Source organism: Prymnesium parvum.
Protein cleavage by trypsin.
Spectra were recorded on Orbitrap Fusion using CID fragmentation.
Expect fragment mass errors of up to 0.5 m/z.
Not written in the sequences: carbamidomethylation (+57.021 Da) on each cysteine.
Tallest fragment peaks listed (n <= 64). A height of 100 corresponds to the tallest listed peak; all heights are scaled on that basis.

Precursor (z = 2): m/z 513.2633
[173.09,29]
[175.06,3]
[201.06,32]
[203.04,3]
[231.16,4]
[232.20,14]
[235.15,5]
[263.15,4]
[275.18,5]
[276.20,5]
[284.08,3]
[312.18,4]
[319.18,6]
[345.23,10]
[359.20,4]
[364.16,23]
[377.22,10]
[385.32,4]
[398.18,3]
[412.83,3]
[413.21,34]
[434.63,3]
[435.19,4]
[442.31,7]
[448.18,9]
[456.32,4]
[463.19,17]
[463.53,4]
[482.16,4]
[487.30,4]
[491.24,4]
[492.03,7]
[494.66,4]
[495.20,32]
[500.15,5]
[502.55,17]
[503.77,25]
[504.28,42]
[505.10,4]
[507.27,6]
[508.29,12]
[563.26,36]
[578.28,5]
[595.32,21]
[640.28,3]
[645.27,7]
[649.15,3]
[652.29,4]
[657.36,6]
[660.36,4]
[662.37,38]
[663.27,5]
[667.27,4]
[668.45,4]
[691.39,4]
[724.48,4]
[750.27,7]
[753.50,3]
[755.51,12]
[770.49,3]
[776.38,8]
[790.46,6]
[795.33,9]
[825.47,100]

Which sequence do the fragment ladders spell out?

The precursor sits at m/z 513.2633 with charge 2+, so the neutral mass is 1024.512 Da.

y series from the C-terminal end, starting value H2O + H+ (19.018):
y1 175.06: +156.04 = R
y2 276.20: +101.14 = T
y3 377.22: +101.02 = T
y4 448.18: +70.96 = A
y5 563.26: +115.08 = D
y6 662.37: +99.11 = V
y7 825.47: +163.10 = Y
Step from the last y ion to MH+: 200.05 = a gap that may be A + E, or L/I + S, or T + V (this step gives no order)

b ions in order from the N-terminus, measured from a proton (1.007):
b2 201.06: +200.05 = a gap that may be A + E, or L/I + S, or T + V (this step gives no order)
b3 364.16: +163.10 = Y
b4 463.19: +99.03 = V
b5 578.28: +115.09 = D
b7 750.27: +171.99 = a gap that may be A + T, or D + G (this step gives no order)
Taking water and the last b ion from MH+ leaves 257.24 = a gap that may be A + W, or C(+57.02) + P, or E + K/Q, or R + T (this step gives no order)

What the steps support is [gap 200.05]YVDATTR; they leave the rest open.

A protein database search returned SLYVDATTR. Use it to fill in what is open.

- SL: calculated 200.116, observed 200.05
Total: 1024.519 Da calculated, 1024.512 Da from the precursor.

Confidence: 0.99
Fragment matches: 175.06 = y1 | 276.20 = y2 | 377.22 = y3 | 448.18 = y4 | 563.26 = y5 | 662.37 = y6 | 825.47 = y7 | 413.21 = y7 2+ | 201.06 = b2 | 364.16 = b3 | 463.19 = b4 | 578.28 = b5 | 750.27 = b7 | 359.20 = y3-H2O | 645.27 = y6-NH3 | 173.09 = a2 | 435.19 = a4 | 504.28 = prec-H2O 2+ | 663.27 = y6 13C